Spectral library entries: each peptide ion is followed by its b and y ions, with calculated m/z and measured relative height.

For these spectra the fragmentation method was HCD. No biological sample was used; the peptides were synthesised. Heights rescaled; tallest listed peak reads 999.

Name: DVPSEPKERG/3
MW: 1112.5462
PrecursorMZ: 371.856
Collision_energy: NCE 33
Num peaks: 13
181.095 4 y3++
215.103 129 b2
232.140 69 y2
245.143 7 y4++
293.669 417 y5++
358.190 12 y6++
361.183 112 y3
401.706 188 y7++
450.233 602 y8++
489.278 99 y4
586.331 999 y5
715.373 178 y6
802.405 491 y7

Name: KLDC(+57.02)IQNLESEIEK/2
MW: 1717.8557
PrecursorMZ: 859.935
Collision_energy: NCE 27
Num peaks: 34
147.113 682 y1
242.186 400 b2
276.155 999 y2
357.213 849 b3
389.239 716 y3
493.260 86 b8++
517.244 157 b4
518.282 200 y4
557.782 176 b9++
601.298 115 b10++
605.314 946 y5
630.328 604 b5
665.819 185 b11++
681.832 42 y11++
722.361 101 b12++
734.357 530 y6
739.346 45 y12++
758.387 376 b6
786.882 141 b13++
795.888 181 y13++
847.441 375 y7
872.429 296 b7
961.484 662 y8
985.514 375 b8
1089.542 808 y9
1114.556 566 b9
1201.588 147 b10
1202.626 378 y10
1330.631 771 b11
1362.657 653 y11
1443.715 570 b12
1477.684 870 y12
1572.757 480 b13
1590.768 386 y13

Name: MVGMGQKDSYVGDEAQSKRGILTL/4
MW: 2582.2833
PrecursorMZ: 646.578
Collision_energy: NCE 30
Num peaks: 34
132.102 79 y1
231.116 301 b2
233.150 143 y2
288.138 133 b3
346.234 16 y3
419.178 6 b4
424.194 8 b8++
444.287 13 y8++
467.710 7 b9++
508.317 17 y9++
543.835 66 y10++
608.356 121 y11++
660.685 41 y18+++
665.870 39 y12++
672.440 19 y6
694.381 326 y13++
703.371 16 y19+++
722.378 151 y20+++
743.915 165 y14++
766.058 74 y21+++
785.065 999 y22+++
800.535 17 y7
818.088 226 y23+++
825.446 50 y15++
868.963 69 y16++
887.567 43 y8
926.476 97 y17++
934.412 22 b9
990.523 69 y18++
1015.626 23 y9
1083.063 24 y20++
1086.663 15 y10
1097.475 31 b10
1387.754 11 y13

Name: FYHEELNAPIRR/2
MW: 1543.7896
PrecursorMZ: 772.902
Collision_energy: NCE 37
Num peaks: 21
175.119 999 y1
311.139 17 b2
420.264 53 y7++
448.198 788 b3
484.785 114 y8++
541.357 114 y4
549.307 34 y9++
577.241 264 b4
612.394 96 y5
617.836 598 y10++
699.368 239 y11++
706.283 269 b5
726.437 102 y6
819.367 99 b6
839.521 138 y7
933.410 46 b7
968.564 165 y8
1004.447 113 b8
1097.606 157 y9
1234.665 66 y10
1370.685 87 b11

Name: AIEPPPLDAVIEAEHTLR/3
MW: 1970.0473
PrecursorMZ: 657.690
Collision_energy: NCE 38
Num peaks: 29
175.119 178 y1
185.128 510 b2
263.658 96 y4++
288.203 70 y2
314.171 51 b3
328.180 39 y5++
363.698 61 y6++
389.251 161 y3
428.220 14 y7++
484.762 66 y8++
526.310 385 y4
534.296 44 y9++
569.814 43 y10++
627.328 99 y11++
655.352 217 y5
683.870 58 y12++
726.389 450 y6
732.396 269 y13++
780.923 999 y14++
829.449 110 y15++
855.432 631 y7
950.512 19 y17++
968.516 799 y8
1067.584 259 y9
1138.621 316 y10
1253.648 280 y11
1366.733 110 y12
1463.785 233 y13
1560.838 58 y14

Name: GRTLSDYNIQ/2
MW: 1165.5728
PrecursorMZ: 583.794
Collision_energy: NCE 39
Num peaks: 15
147.076 996 y1
214.130 62 b2
258.150 6 b5++
260.160 182 y2
315.178 51 b3
315.664 12 b6++
397.196 11 b7++
428.262 77 b4
454.217 3 b8++
510.759 24 b9++
515.294 72 b5
630.321 999 b6
793.384 200 b7
907.427 677 b8
1020.511 21 b9

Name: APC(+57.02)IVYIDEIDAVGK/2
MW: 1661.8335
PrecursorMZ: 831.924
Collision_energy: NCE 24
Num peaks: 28
147.113 29 y1
169.097 103 b2
204.134 265 y2
303.203 73 y3
329.128 440 b3
374.240 86 y4
442.212 533 b4
489.267 88 y5
541.280 553 b5
602.351 55 y6
611.322 8 y11++
704.344 219 b6
731.393 84 y7
747.879 106 y13++
796.405 411 y14++
817.428 150 b7
846.420 387 y8
932.455 41 b8
959.504 422 y9
1061.497 31 b9
1122.568 999 y10
1174.581 36 b10
1221.636 757 y11
1289.608 39 b11
1334.720 213 y12
1360.645 44 b12
1459.714 57 b13
1494.751 167 y13

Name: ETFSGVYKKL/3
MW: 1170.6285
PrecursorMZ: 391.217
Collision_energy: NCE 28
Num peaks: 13
132.102 214 y1
260.197 230 y2
276.181 66 y4++
325.715 77 y5++
354.226 373 y6++
388.292 134 y3
397.742 999 y7++
471.276 643 y8++
521.800 50 y9++
551.355 333 y4
650.424 62 y5
707.445 278 y6
794.477 367 y7

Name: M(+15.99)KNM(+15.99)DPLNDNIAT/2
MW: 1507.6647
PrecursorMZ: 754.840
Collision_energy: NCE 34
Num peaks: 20
120.066 271 y1
191.103 305 y2
276.138 426 b2
304.187 20 y3
375.151 305 b6++
390.181 200 b3
431.694 156 b7++
488.715 189 b8++
537.216 438 b4
546.228 564 b9++
603.250 372 b10++
652.243 999 b5
659.792 187 b11++
749.296 75 b6
857.436 32 y8
862.380 341 b7
976.423 121 b8
1091.450 120 b9
1205.493 270 b10
1318.577 18 b11

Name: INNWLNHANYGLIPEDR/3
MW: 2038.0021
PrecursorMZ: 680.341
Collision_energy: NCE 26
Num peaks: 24
175.119 72 y1
228.134 189 b2
258.624 166 y4++
290.146 59 y2
315.166 67 y5++
342.177 64 b3
516.241 999 y4
539.265 61 b9++
629.325 194 y5
642.820 65 y11++
649.307 108 b11++
699.842 63 y12++
705.849 110 b12++
742.409 103 y6
756.384 141 y13++
799.431 221 y7
849.423 218 y14++
906.445 484 y15++
962.494 165 y8
963.466 322 y16++
963.480 322 b8
1076.537 71 y9
1077.522 56 b9
1297.607 103 b11

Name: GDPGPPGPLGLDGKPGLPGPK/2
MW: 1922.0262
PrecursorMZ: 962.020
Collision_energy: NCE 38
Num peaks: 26
147.113 37 y1
244.166 260 y2
270.108 123 b3
301.187 194 y3
327.130 150 b4
398.240 999 y4
424.183 129 b5
511.324 40 y5
568.327 52 y12++
665.398 537 y7
673.396 65 y14++
701.906 25 y15++
750.433 136 y16++
793.493 28 y8
798.959 469 y17++
827.470 19 y18++
850.515 223 y9
875.996 36 y19++
965.541 97 y10
1078.625 39 y11
1135.647 116 y12
1248.731 23 y13
1345.784 68 y14
1402.805 83 y15
1499.858 168 y16
1596.911 18 y17

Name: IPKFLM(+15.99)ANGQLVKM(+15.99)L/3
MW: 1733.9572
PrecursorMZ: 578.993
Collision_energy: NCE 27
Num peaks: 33
132.102 491 y1
211.144 363 b2
279.137 471 y2
310.196 63 y5++
339.239 46 b3
373.717 89 b6++
374.225 91 y6++
407.232 802 y3
409.236 52 b7++
466.257 136 b8++
486.307 104 b4
494.768 169 b9++
495.276 146 y9++
506.301 703 y4
558.797 289 b10++
599.392 111 b5
615.339 129 b11++
619.385 629 y5
625.336 99 y11++
664.873 91 b12++
728.921 176 b13++
746.427 162 b6
747.443 165 y6
762.917 122 y13++
802.439 252 b14++
804.465 313 y7
811.444 999 y14++
817.464 112 b7
931.507 124 b8
988.528 66 b9
989.545 84 y9
1116.587 148 b10
1328.740 73 b12

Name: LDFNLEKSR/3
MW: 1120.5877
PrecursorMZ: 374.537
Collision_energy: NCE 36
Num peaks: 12
175.119 389 y1
229.118 75 b2
262.151 363 y2
316.690 82 y5++
373.711 94 y6++
390.246 691 y3
447.246 44 y7++
490.230 15 b4
504.759 14 y8++
519.289 999 y4
632.373 840 y5
746.416 841 y6

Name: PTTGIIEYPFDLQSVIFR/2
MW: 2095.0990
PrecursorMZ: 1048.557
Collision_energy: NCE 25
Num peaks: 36
175.119 36 y1
199.108 40 b2
300.155 46 b3
322.187 74 y2
357.177 167 b4
435.271 109 y3
470.261 495 b5
534.340 21 y4
583.345 334 b6
611.335 12 y10++
621.372 63 y5
692.867 20 y11++
712.388 350 b7
749.430 46 y6
813.930 13 y13++
862.515 100 y7
875.451 469 b8
898.983 7 y15++
949.507 52 y16++
972.504 18 b9
977.541 31 y8
1000.030 12 y17++
1119.572 13 b10
1124.610 28 y9
1221.663 999 y10
1234.599 42 b11
1347.683 12 b12
1384.726 416 y11
1475.742 14 b13
1513.769 347 y12
1626.853 310 y13
1661.842 13 b15
1739.937 20 y14
1774.926 7 b16
1796.958 28 y15
1898.006 10 y16